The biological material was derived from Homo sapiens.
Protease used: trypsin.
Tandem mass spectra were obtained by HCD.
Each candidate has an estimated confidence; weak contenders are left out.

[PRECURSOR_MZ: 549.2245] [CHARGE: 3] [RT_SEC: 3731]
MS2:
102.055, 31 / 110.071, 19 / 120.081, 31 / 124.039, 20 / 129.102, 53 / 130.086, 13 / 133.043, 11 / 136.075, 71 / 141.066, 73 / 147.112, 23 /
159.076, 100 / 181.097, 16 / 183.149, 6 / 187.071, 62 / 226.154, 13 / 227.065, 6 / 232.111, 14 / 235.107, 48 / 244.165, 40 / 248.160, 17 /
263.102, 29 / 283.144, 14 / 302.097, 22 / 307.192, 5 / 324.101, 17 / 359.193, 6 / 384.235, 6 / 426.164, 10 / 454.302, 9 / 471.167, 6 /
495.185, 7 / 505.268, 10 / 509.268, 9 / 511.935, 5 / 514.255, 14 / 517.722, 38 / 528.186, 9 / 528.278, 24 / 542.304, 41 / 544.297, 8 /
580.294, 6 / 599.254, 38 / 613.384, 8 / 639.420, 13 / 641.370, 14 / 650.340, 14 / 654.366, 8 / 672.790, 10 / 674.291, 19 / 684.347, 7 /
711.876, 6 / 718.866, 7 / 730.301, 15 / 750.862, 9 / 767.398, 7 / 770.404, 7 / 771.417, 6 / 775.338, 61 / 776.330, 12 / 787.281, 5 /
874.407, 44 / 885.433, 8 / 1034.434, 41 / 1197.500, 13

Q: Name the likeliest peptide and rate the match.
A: GEDFYC[+57.0215]VTC[+57.0215]HETK (confidence 0.99)

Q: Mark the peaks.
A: imm E (102.055); imm H (110.071); imm F (120.081); y1-H2O (129.102); y1-NH3 (130.086); imm C(cam) (133.043); imm Y (136.075); y1 (147.112); a2 (159.076); b2 (187.071); int(DF-CO) (235.107); y2 (248.160); int(DF) (263.102); b3 (302.097); int(YC[+57.0215]) (324.101); y3-H2O (359.193); int(DFY) (426.164); int(FYC[+57.0215]) (471.167); y8²⁺ (517.722); int(TC[+57.0215]HE) (528.186); y9²⁺ (599.254); y10²⁺ (672.790); y5 (674.291); y11²⁺ (730.301); y6 (775.338); y7 (874.407); y8 (1034.434); y9 (1197.500)
Probably mixed in: GRGITGVEDKESWHGKPLPK (4+), giving y2 (244.165); b4 (384.235); y4 (454.302); b6 (542.304); y6 (639.420); b7 (641.370)